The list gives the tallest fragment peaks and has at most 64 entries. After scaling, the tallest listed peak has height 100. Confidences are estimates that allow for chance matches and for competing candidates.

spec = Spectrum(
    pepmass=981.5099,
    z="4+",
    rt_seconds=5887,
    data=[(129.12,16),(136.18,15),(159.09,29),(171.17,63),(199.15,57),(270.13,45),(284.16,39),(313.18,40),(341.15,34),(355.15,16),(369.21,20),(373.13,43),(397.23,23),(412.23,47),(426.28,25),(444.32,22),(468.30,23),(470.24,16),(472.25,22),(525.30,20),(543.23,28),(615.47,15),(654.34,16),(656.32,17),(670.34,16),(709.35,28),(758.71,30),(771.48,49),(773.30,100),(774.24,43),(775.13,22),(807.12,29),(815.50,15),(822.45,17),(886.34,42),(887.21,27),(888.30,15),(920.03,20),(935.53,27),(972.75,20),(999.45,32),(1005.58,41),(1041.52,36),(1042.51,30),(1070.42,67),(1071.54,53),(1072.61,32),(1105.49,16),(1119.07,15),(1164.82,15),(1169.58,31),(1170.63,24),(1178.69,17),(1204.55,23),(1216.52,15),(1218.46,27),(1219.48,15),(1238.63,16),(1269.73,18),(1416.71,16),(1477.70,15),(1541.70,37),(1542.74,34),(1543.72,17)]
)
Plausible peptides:
1. VVAAAIEQNYDERGIVWPDAIAPFQVAILPM[Oxidation]NMHK: low, 55%
2. VVAAAIEQNYDERGIVWPDAIAPFQVAILPMNM[Oxidation]HK: low, 40%
Measured neutral mass: 3922.010 Da
Marked peaks, taking the likeliest candidate: [(284.16, "y2"), (773.30, "y6"), (886.34, "y7"), (999.45, "y8"), (1070.42, "y9"), (1169.58, "y10"), (1541.70, "y13"), (771.48, "y13++"), (807.12, "y14++"), (670.34, "y18+++"), (1204.55, "y21++"), (822.45, "y22+++"), (199.15, "b2"), (270.13, "b3"), (341.15, "b4"), (412.23, "b5"), (525.30, "b6"), (654.34, "b7"), (758.71, "b14++"), (815.50, "b15++"), (129.12, "y1-H2O"), (397.23, "y3-H2O"), (1041.52, "b10-H2O"), (171.17, "a2"), (313.18, "a4"), (159.09, "imm W"), (774.24, "y6 M+1"), (887.21, "y7 M+1"), (1071.54, "y9 M+1"), (1170.63, "y10 M+1"), (1542.74, "y13 M+1")]

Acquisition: enzyme=trypsin. Peptides were fragmented with HCD and the spectra were recorded on Orbitrap Fusion. Fragments were measured at unit resolution, so match them within 0.5 m/z.